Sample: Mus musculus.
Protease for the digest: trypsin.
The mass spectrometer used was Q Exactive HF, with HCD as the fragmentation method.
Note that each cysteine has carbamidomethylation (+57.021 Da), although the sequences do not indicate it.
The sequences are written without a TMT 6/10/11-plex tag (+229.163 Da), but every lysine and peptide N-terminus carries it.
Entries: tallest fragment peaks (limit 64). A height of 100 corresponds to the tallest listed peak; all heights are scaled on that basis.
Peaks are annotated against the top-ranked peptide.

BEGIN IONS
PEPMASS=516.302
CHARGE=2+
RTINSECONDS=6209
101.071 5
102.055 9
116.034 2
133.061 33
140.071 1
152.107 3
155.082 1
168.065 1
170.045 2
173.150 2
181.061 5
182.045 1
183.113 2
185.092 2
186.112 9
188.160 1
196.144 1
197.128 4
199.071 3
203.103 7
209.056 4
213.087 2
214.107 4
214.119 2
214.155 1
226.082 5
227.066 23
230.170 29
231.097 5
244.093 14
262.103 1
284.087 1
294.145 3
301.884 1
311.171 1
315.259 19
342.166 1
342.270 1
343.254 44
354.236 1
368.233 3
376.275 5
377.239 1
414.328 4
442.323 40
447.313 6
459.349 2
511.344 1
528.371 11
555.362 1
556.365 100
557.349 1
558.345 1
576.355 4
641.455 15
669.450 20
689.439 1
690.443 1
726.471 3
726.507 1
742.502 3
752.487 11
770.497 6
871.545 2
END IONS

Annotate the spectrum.
y1 at 133.06, y2 at 262.10, b1 at 343.25, b2 at 442.32, b3 at 556.37, b4 at 669.45, b5 at 770.50, y1-NH3 at 116.03, y2-H2O at 244.09, b5-H2O at 752.49, a1 at 315.26, a2 at 414.33, a3 at 528.37, a4 at 641.46, a5 at 742.50, internal TE-CO at 203.10, internal TE-H2O at 213.09, internal VN at 214.12, internal TE at 231.10, immonium E at 102.06, tag ion at 230.17

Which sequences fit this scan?
IVNLTEN (98%)

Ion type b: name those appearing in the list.
b1, b2, b3, b4 and b5.